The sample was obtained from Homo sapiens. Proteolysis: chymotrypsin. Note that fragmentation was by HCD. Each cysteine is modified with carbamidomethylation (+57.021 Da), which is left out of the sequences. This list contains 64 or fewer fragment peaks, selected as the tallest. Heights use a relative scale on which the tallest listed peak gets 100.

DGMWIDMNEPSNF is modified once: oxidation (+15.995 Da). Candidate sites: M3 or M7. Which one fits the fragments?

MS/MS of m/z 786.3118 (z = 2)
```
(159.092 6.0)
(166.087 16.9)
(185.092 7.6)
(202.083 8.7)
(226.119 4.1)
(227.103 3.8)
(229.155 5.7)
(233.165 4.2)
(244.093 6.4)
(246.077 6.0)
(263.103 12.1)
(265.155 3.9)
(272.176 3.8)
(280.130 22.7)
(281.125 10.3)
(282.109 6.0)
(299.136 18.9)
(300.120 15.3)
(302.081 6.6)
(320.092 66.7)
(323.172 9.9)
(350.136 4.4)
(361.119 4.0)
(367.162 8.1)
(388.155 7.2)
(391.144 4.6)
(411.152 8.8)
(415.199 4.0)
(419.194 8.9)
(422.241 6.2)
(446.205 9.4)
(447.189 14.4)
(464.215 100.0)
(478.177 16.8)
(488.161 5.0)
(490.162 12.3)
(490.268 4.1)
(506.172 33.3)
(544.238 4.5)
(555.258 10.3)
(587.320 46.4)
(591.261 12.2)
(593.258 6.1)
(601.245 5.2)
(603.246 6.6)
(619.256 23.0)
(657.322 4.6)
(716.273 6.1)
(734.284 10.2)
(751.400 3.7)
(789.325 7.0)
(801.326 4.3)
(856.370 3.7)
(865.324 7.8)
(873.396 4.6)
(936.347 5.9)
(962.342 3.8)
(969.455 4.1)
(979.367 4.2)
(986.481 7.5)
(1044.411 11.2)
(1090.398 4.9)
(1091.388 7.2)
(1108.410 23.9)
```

The evidence from b3 at 320.092, b4 at 506.172 and b5 at 619.256 fits M3 and not M7. M3 is the site: DGM[Oxidation]WIDMNEPSNF.

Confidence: 0.99
Peak labels: 166.087 (y1); 280.130 (y2); 367.162 (y3); 464.215 (y4); 593.258 (y5); 320.092 (b3); 506.172 (b4); 619.256 (b5); 734.284 (b6); 865.324 (b7); 979.367 (b8); 1108.410 (b9); 263.103 (y2-NH3); 350.136 (y3-NH3); 446.205 (y4-H2O); 447.189 (y4-NH3); 936.347 (y8-NH3); 302.081 (b3-H2O); 488.161 (b4-H2O); 555.258 (b5-CH4SO); 601.245 (b5-H2O); 716.273 (b6-H2O); 801.326 (b7-CH4SO); 962.342 (b8-NH3); 1044.411 (b9-CH4SO); 1090.398 (b9-H2O); 1091.388 (b9-NH3); 478.177 (a4); 591.261 (a5); 185.092 (PS internal); 202.083 (SN internal); 227.103 (EP internal); 244.093 (NE internal); 281.125 (PSN-H2O internal); 299.136 (PSN internal); 361.119 (DMN internal); 391.144 (GM[Oxidation]W internal); 415.199 (WID internal); 490.162 (DMNE internal); 159.092 (imm(W))